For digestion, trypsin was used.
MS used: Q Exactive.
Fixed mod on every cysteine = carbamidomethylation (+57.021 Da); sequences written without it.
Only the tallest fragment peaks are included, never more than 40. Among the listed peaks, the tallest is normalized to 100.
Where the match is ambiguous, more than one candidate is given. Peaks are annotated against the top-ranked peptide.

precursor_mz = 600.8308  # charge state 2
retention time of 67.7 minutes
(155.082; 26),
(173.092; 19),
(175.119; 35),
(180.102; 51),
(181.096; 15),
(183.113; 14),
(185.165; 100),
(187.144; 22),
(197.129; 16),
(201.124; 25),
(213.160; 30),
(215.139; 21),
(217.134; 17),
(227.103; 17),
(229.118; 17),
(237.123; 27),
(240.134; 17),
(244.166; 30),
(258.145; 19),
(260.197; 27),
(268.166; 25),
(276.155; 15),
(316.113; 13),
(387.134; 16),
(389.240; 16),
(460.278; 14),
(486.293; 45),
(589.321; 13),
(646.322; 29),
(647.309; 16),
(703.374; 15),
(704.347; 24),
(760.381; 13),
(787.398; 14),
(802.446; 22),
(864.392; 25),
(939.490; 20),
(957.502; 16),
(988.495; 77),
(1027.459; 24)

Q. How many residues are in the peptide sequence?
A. Residue count: 11.

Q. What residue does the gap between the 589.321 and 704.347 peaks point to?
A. The interval measures 115.026 and matches aspartate (D), residue mass 115.027.

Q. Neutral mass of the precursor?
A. 1199.647 Da. Working: subtract the proton mass 1.00728 from the m/z, then multiply by 2.

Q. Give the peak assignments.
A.
m/z 276.155: y2
m/z 389.240: y3
m/z 460.278: y4
m/z 589.321: y5
m/z 704.347: y6
m/z 988.495: y9
m/z 213.160: b2
m/z 258.145: y2-H2O
m/z 185.165: a2
m/z 316.113: DEA internal

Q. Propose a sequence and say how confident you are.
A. LVGNIDEAIEK
Chance of being right: 0.99

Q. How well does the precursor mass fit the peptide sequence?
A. The theoretical m/z is 600.8272, which gives an error of +6.1 ppm.

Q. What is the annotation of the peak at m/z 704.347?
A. m/z 704.347 represents y6, namely the last 6 residues (DEAIEK), charge 1+.

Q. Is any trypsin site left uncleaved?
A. Zero.

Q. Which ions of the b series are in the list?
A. b2.